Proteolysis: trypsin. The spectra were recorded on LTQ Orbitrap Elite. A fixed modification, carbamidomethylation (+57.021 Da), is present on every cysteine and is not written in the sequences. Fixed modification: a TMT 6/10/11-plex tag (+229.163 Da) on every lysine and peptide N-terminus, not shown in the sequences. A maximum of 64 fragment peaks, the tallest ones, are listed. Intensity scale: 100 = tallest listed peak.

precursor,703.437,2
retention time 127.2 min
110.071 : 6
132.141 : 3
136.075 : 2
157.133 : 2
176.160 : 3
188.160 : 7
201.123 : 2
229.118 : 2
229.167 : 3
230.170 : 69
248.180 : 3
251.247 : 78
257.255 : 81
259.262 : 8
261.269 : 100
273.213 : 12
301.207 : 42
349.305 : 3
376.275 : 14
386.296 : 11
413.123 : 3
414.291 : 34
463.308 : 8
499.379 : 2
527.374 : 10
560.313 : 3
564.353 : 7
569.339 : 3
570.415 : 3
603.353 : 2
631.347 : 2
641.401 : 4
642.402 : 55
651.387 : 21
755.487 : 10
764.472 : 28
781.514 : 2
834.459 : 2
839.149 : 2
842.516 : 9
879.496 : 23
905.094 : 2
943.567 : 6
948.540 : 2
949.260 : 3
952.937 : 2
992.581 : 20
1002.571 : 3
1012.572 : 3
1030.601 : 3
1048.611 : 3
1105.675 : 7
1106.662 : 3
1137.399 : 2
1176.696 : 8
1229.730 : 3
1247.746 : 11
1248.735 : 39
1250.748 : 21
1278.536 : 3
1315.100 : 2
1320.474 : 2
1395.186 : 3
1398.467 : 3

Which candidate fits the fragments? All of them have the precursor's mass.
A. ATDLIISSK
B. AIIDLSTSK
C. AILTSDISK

B - AIIDLSTSK.

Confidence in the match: 99%
Interpreted peaks: whole tag = 230.170 | b4 = 642.402 | b1 = 301.207 | b2 = 414.291 | y5 = 764.472 | y6 = 879.496 | y4 = 651.387 | y7 = 992.581 | y1 = 376.275 | a1 = 273.213 | a2 = 386.296 | b3 = 527.374 | b5 = 755.487 | b6 = 842.516 | y2 = 463.308 | y3 = 564.353 | y8 = 1105.675 | b7 = 943.567 | b8 = 1030.601 | a3 = 499.379